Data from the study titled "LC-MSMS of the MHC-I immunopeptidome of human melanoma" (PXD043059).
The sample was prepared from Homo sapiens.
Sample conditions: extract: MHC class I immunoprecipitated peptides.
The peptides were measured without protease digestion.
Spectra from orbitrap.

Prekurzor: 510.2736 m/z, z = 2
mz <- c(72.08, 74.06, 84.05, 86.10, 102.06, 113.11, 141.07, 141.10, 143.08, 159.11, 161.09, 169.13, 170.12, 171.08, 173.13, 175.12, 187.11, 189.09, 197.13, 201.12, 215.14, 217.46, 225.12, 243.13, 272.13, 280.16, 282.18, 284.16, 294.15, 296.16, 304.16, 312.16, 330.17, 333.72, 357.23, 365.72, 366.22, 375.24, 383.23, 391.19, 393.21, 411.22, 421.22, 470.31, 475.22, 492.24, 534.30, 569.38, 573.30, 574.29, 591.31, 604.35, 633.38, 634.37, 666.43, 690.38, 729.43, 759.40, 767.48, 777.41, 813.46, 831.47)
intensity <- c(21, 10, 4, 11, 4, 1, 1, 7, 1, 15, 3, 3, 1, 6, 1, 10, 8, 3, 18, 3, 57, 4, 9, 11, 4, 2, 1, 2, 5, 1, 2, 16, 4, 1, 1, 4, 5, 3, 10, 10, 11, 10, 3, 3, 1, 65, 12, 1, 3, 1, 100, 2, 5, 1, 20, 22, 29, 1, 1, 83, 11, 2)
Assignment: ELSVVTSER
Estimated confidence: 99%
Modified residues: none | Error: +3.1 ppm | Share of listed intensity explained: 74% | Bonds covered: 7 of 8 | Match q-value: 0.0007 | Protein: Centromere protein F (CENPF, P49454) | Residues: 1952-1960 | Organism: Homo sapiens | Order not shown by the fragments: E1-L2
Fragment assignments:
ion	m/z
Imm-V	72.08
Imm-T	74.06
Imm-E-H2O	84.05
Imm-L/I	86.10
a1	102.06
int(SV-CO)	159.11
int(TS-CO)	161.09
int(TS-H2O)	171.08
int(LS-CO)	173.13
y1	175.12
int(SV)	187.11
int(TS)	189.09
int(LS)	201.12
a2	215.14
b2-H2O	225.12
b2	243.13
y5++	296.16
y2	304.16
b3-H2O	312.16
b3	330.17
y3	391.19
b4-H2O	411.22
y4-NH3	475.22
y4	492.24
y5-H2O	573.30
y5-NH3	574.29
y5	591.31
y6	690.38
y7-H2O	759.40
y7	777.41